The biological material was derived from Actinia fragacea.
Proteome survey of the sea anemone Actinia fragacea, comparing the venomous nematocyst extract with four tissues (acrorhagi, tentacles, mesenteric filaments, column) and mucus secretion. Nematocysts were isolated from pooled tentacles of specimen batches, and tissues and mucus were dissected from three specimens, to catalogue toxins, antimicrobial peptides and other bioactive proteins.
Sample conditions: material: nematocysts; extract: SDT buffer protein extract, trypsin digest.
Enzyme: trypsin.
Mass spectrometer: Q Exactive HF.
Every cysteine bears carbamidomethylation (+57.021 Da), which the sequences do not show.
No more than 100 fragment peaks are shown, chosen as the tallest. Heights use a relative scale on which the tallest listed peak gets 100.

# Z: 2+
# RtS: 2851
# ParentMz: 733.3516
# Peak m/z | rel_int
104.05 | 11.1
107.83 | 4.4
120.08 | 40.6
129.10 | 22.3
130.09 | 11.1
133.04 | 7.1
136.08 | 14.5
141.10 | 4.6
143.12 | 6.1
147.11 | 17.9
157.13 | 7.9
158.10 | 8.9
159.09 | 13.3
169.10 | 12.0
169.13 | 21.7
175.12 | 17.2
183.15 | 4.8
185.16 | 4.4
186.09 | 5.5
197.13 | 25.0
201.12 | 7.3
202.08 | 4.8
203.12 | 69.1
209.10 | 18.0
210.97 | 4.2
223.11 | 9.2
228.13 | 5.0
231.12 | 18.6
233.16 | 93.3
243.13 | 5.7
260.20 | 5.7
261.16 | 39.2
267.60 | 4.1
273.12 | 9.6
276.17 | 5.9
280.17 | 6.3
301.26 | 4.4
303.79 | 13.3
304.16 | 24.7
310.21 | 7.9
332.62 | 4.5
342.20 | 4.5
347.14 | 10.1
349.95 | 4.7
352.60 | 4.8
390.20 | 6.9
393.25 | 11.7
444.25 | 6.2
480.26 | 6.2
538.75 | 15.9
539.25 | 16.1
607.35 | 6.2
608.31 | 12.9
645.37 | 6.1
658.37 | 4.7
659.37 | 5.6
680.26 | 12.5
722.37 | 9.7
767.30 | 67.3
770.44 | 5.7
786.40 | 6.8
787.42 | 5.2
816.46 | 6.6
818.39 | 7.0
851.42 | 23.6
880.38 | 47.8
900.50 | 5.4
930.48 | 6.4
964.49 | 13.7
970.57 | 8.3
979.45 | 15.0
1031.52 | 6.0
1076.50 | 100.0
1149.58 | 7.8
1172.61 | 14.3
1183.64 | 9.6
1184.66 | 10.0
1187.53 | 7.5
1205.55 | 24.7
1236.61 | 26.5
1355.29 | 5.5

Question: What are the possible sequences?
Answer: FIEPVISTCDER
ID confidence: 99%

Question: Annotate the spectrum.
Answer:
y1	175.12
y2	304.16
y5	680.26
y6	767.30
y7	880.38
y8	979.45
y9	1076.50
y9^2	538.75
y10	1205.55
b2	261.16
b3	390.20
y10-H2O	1187.53
a2	233.16
internal PV-CO	169.13
internal PV	197.13
internal IS	201.12
internal IE	243.13
internal PVI	310.21
Imm-F	120.08
Imm-C(cam)	133.04
y9^2 13C	539.25

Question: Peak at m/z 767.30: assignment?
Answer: m/z 767.30 is labelled y6, which refers to the last 6 residues (STCDER), charge 1+.

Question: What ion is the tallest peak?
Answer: For m/z 1076.50, the assignment is y9: the last 9 residues (PVISTCDER), charge 1+.

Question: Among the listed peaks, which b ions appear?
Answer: b2 and b3.

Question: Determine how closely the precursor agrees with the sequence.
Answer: Against the calculated m/z of 733.3532, the error is -2.2 ppm.